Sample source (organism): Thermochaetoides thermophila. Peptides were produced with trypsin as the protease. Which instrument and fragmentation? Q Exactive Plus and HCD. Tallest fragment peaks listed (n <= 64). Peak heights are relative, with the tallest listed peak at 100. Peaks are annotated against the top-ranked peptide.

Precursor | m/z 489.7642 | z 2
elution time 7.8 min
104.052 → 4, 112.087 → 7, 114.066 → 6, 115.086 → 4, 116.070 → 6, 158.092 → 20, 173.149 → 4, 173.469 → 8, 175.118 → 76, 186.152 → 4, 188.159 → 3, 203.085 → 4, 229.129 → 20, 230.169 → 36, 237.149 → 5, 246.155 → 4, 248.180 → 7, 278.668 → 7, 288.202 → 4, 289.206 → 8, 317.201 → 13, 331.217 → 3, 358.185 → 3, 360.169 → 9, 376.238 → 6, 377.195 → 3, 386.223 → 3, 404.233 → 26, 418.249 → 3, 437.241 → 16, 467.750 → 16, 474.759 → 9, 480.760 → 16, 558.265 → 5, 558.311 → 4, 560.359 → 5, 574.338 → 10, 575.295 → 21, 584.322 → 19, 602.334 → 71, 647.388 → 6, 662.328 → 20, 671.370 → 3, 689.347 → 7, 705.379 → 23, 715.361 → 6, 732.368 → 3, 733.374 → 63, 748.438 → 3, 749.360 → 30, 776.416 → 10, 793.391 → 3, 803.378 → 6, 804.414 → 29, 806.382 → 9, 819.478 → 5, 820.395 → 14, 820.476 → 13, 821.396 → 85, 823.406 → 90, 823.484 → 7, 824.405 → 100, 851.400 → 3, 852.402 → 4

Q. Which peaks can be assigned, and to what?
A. 104.052 -> immonium M, 112.087 -> immonium R-NH3, 158.092 -> y1-NH3+, 175.118 -> y1+, 203.085 -> int(MA), 229.129 -> y2-NH3+, 230.169 -> intact tag, 246.155 -> y2+, 289.206 -> a1+, 317.201 -> b1+, 360.169 -> y3-NH3+, 376.238 -> a2+, 377.195 -> y3+, 386.223 -> b2-H2O+, 404.233 -> b2+, 480.760 -> p-H2O++, 558.265 -> y5-NH3+, 574.338 -> a4+, 575.295 -> y5+, 584.322 -> b4-H2O+, 602.334 -> b4+, 662.328 -> y6+, 705.379 -> a5+, 715.361 -> b5-H2O+, 733.374 -> b5+, 776.416 -> a6+, 804.414 -> b6+

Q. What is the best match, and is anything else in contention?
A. (tmt)-SSPTMAR
Confidence: firm

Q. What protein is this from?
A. Amine oxidase (CTHT_0016800, G0S2D0, Chaetomium thermophilum), residues 1119 to 1125 (other genes whose proteins hold it: 1).